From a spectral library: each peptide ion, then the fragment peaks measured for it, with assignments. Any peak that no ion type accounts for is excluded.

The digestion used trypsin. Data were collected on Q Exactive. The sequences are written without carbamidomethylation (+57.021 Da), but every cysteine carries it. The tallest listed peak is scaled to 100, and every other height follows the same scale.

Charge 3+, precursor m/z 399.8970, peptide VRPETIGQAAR
102.0555 16 immonium E
112.0876 11 immonium R-NH3
158.0929 25 y1-NH3
175.1194 100 y1
317.1939 18 y3
432.2365 36 b8-H2O 2+
482.2734 20 b4
502.2741 47 y5
555.3291 14 a5
565.3116 23 b5-H2O
583.3206 27 b5
How sure: 0.99

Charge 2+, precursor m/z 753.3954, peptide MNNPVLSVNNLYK
104.0515 100 immonium M
129.1027 74 y1-H2O
130.0867 21 y1-NH3
136.0762 61 immonium Y
147.1133 21 y1
169.1339 71 int(PV-CO)
197.1290 46 int(PV)
201.1245 10 int(LS)
228.1350 8 int(NL)
229.0652 38 b2-NH3
229.0941 57 int(NN)
246.0913 99 b2
310.1755 34 y2
310.2125 14 int(PVL)
311.1740 10 int(NPV)
328.1609 8 int(VNN)
342.1788 26 int(NNL)
343.1067 12 b3-NH3
360.1345 25 b3
415.1948 11 int(SVNN)
651.3472 18 y5
750.4132 15 y6
837.4548 87 y7
950.5299 74 y8
1049.5869 12 y9
1146.6587 18 y10
How sure: 0.99

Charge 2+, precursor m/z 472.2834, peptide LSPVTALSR
157.0970 3 int(SP-CO)
169.1338 54 int(PV-CO)
173.0921 4 int(TA)
173.1287 13 a2
175.1191 12 y1
185.0927 3 int(SP)
197.1287 17 int(PV)
201.1237 7 b2
245.1242 5 y2-NH3
262.1519 3 y2
280.1651 2 b3-H2O
298.1765 5 b3
358.2081 3 y3-NH3
369.2134 4 int(PVTA)
375.2359 7 y3
446.2720 15 y4
529.3086 3 y5-H2O
530.2968 3 y5-NH3
547.3206 100 y5
628.3746 4 y6-H2O
646.3880 36 y6
725.4241 8 y7-H2O
743.4403 47 y7
830.4717 3 y8
How sure: 0.99

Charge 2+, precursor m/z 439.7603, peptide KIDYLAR
136.0759 30 immonium Y
158.0928 19 y1-NH3
175.1194 51 y1
224.1758 6 b2-H2O
229.1280 13 y2-NH3
246.1561 10 y2
342.2132 8 y3-NH3
392.1826 21 int(IDY)
522.3052 77 y4
637.3334 100 y5
750.4171 61 y6
How sure: 0.99

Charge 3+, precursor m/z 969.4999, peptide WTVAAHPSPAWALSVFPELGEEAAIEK
102.0551 5 immonium E
110.0717 11 immonium H
120.0813 28 immonium F
129.1025 11 y1-H2O
130.0659 45 y2-NH3 2+
147.1132 7 y1
159.0923 97 immonium W
199.1074 11 int(PE-CO)
227.1033 24 int(PE)
276.1564 8 y2
288.1341 5 b2
340.1869 15 int(PEL)
374.1695 5 int(FPE)
460.2748 9 y4
526.2518 13 int(PELGE)
531.3148 10 y5
655.2928 6 int(PELGEE)
660.3545 10 y6
666.3345 13 b6
729.3702 5 b14-H2O 2+
846.4200 13 y8
959.5011 12 y9
1018.5106 40 b10
1176.5874 6 a11
1185.6064 100 y11
1204.5869 25 b11
1275.6294 51 b12
1332.6626 19 y12
How sure: 0.99

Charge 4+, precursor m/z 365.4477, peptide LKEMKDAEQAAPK
101.0708 7 immonium Q
101.1080 4 immonium K
102.0556 8 immonium E
129.1028 100 y1-H2O
130.0868 21 y1-NH3
147.1133 34 y1
226.1557 14 y2-H2O
240.1352 4 int(AAP)
242.1871 6 b2
244.1662 59 y2
315.2029 8 y3
371.2293 4 b3
386.2380 5 y4
927.4685 3 b8-H2O
How sure: 0.99